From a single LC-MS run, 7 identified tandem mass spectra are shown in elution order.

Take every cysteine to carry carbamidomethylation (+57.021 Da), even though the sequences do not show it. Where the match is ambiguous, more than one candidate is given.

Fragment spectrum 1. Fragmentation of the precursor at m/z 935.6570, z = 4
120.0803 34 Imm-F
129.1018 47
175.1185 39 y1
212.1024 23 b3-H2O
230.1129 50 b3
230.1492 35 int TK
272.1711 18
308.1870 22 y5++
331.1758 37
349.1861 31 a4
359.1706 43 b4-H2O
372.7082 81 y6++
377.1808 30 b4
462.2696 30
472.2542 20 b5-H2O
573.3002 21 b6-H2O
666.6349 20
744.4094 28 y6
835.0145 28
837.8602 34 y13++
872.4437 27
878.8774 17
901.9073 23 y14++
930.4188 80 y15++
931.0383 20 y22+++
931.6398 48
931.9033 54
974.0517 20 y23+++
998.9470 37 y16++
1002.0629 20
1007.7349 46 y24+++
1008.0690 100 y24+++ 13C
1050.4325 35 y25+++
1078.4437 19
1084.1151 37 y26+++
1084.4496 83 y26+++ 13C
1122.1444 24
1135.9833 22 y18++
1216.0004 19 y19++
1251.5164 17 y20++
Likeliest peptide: AGTFLTKTECEACNCHGKAEECYYDENVARR (confident)
From protein: Laminin subunit alpha-2 (LAMA2, P24043)
Position in protein: 332-362
Taxon: Homo sapiens
Residues the ladder does not order: A1-T3, C10-E11, N14-C15, A19-D25, N27-R30

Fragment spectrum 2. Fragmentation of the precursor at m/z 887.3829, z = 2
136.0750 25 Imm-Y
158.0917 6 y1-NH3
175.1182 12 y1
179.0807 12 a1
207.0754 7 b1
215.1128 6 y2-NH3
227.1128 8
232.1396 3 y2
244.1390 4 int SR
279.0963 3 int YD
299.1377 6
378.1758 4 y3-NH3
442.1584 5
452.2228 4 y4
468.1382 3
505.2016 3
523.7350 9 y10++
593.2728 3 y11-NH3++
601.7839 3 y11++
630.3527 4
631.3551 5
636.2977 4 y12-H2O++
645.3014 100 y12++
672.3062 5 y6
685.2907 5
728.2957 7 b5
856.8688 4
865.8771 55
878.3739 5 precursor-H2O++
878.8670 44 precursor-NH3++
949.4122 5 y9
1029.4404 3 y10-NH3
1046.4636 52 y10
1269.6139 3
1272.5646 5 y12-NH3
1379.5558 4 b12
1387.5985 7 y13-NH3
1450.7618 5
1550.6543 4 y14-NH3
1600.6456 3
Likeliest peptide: (+43.01)-YYDSRPGGYGYGYGR (confident)
From protein: RNA-binding protein 3 (RBM3, P98179)
Position in protein: 117-131
Taxon: Homo sapiens
Residues the ladder does not order: Y2-D3, G7-Y9, G10-Y11

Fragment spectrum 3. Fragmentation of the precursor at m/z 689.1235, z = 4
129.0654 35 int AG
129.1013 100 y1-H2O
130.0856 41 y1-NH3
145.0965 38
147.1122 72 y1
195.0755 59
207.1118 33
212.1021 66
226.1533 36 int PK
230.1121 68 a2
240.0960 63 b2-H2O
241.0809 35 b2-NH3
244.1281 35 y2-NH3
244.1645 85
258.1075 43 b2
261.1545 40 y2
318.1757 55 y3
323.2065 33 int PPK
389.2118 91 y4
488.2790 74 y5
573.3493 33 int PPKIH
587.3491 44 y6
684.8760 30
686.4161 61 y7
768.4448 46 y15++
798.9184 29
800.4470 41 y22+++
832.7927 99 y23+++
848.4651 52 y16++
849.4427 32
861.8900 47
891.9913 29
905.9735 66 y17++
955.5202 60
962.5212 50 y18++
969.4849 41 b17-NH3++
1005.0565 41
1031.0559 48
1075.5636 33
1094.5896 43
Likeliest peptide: QEPPKIHLDCPGRIPDTIVVVAGNK (confident)
From protein: Myosin-binding protein C, cardiac-type (MYBPC3, Q14896)
Position in protein: 642-666
Taxon: Homo sapiens
Residues the ladder does not order: Q1-E2, P4-H7, P11-I18

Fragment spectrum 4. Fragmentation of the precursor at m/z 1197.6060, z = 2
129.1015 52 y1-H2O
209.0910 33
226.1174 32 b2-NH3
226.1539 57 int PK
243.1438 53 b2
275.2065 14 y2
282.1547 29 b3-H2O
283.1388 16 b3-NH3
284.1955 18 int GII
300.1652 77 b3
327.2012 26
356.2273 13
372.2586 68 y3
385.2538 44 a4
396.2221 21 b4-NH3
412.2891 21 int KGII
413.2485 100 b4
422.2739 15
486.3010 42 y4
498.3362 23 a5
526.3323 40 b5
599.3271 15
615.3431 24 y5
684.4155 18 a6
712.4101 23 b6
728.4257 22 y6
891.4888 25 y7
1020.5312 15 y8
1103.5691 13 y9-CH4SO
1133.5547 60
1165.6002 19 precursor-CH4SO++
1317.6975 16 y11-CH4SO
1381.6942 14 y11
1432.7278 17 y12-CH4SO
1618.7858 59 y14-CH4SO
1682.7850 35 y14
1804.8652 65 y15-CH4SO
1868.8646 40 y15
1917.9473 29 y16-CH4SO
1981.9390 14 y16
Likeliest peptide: NKGIIWGEDTLM(+15.99)EYLENPKK (confident)
From protein: Cytochrome c (CYCS, P99999)
Position in protein: 55-74
Taxon: Homo sapiens
Residues the ladder does not order: N1-K2, G7-D9, T10-M12

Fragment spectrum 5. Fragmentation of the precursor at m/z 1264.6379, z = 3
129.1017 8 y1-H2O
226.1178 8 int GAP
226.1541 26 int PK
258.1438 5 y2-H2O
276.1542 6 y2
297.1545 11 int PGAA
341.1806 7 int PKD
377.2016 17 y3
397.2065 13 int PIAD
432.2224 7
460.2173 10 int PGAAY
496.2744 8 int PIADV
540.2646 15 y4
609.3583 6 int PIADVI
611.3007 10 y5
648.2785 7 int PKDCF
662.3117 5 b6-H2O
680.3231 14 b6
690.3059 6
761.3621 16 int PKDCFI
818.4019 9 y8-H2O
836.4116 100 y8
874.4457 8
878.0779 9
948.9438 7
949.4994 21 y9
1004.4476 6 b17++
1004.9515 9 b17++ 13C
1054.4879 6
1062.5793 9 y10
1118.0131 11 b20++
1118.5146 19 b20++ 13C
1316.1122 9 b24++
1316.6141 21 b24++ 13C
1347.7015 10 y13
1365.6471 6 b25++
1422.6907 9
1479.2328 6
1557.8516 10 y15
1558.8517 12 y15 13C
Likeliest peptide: (-17.03)-QDLPKDCFIIYQGHHGDVGAPIADVILPGAAYTEK (fairly confident)
From protein: NADH-ubiquinone oxidoreductase 75 kDa subunit, mitochondrial (NDUFS1, P28331)
Position in protein: 558-592
Taxon: Homo sapiens
Residues the ladder does not order: Q1-D6, C7-D17, V18-A20, P21-I22, A23-D24, P28-A30, E34-K35

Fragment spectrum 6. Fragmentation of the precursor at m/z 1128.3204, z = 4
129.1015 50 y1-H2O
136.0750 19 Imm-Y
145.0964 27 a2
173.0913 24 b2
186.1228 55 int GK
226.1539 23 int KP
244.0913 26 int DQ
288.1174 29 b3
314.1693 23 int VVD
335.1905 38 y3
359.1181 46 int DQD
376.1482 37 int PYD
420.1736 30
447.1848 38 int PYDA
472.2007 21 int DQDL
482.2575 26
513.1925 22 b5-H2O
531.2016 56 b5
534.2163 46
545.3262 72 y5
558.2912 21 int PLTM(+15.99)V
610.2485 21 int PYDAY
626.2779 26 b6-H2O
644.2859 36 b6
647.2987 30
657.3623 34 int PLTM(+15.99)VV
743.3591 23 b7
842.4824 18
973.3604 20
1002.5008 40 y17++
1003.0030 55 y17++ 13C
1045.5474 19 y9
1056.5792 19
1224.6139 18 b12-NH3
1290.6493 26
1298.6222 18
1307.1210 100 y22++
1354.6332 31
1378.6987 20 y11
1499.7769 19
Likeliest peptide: TADQDLVVDVGKPLTM(+15.99)VVPYDAYPKAEAEWFKENEPLSTK (fairly confident)
From protein: Titin (TTN, Q8WZ42)
Position in protein: 13931-13970
Taxon: Homo sapiens
Residues the ladder does not order: T1-A2, Q4-D5, V8-V18, P19-Y23, P24-E29, W30-F31, K32-E35, P36-L37, S38-K40

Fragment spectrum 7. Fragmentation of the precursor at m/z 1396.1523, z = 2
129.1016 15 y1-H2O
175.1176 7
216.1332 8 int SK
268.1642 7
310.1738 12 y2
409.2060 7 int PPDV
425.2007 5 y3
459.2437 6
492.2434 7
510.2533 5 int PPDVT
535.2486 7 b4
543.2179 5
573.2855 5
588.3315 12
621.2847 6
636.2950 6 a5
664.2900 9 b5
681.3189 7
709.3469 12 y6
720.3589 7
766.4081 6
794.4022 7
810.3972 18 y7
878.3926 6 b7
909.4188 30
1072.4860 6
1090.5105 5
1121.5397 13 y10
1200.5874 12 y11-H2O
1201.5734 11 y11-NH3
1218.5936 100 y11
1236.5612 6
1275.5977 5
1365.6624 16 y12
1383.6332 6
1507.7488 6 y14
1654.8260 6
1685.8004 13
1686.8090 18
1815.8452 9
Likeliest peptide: (+43.01)-FSKEEVDQMFAAFPPDVTGNLDYK (confident)
From protein: Myosin regulatory light chain 2, ventricular/cardiac muscle isoform (MYL2, P10916)
Position in protein: 130-153
Taxon: Homo sapiens
Residues the ladder does not order: F1-E4, V6-D7, Q8-F10, P15-V17, G19-L21, Y23-K24

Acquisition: Taxon: Homo sapiens. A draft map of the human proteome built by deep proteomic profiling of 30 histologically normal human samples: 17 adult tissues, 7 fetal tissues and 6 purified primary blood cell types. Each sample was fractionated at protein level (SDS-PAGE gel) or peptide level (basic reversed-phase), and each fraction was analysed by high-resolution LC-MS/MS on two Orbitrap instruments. Sample conditions: clinical group: histologically normal; time: fetal; material: heart; extract: basic reversed-phase peptide fractionation; method: basic reversed-phase fractionation, LTQ Orbitrap Elite; fraction: 29. Digested with trypsin. Note that fragmentation was by HCD.